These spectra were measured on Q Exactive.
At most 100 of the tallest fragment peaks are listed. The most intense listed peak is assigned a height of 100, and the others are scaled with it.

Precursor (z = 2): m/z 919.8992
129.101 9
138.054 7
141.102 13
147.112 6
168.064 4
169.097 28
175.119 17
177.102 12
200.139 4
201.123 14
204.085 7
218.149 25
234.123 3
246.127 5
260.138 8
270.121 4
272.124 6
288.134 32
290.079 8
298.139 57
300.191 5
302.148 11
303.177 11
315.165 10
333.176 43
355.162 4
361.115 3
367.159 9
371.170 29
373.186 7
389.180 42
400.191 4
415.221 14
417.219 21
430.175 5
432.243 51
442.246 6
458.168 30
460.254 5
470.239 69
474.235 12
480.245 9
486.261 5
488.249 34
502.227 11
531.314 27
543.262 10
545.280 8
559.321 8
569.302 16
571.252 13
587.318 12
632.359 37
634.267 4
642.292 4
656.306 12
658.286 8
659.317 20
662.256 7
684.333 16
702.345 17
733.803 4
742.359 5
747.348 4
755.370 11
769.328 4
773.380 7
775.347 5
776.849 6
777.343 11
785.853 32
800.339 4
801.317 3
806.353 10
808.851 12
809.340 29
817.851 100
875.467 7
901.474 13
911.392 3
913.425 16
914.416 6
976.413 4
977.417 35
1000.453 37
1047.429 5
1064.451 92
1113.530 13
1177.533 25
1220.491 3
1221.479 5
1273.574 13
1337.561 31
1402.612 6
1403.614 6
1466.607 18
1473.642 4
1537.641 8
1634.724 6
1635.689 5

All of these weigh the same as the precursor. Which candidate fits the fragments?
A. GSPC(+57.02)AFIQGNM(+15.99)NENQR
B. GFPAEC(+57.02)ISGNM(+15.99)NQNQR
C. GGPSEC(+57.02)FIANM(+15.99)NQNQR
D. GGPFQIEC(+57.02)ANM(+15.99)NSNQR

Best fit: B
The b and y ions that match come to 3 for A, 20 for B, 6 for C and 4 for D.

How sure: 99%
Marked peaks: 817.851 y14^2, 1064.451 y9, 298.139 internal PAE, 1000.453 y9-CH4SO, 977.417 y8, 785.853 y14-CH4SO^2, 1337.561 y11, 458.168 internal PAEC(+57.02), 371.170 internal QNQ, 809.340 y14-NH3^2, 1177.533 y10, 417.219 y3, 659.317 y5, 1466.607 y12, 175.119 y1, 913.425 y8-CH4SO, 1113.530 y10-CH4SO, 1273.574 y11-CH4SO, 571.252 internal PAEC(+57.02)I, 177.102 a2, 474.235 a5, 808.851 y14-H2O^2, 302.148 b3, 502.227 b5, 303.177 y2, 806.353 y6, 545.280 y4, 658.286 internal PAEC(+57.02)IS, 1537.641 y13, 373.186 b4, 662.256 b6, 1403.614 y12-CH4SO isotope, 1402.612 y12-CH4SO, 914.416 y8-CH4SO isotope, 1047.429 y9-NH3, 775.347 b7, 742.359 y6-CH4SO, 400.191 y3-NH3, 733.803 y12^2, 642.292 y5-NH3, 634.267 a6, 1473.642 y13-CH4SO, 747.348 a7, 769.328 y13^2, 911.392 parent-NH3^2, 361.115 internal AEC(+57.02)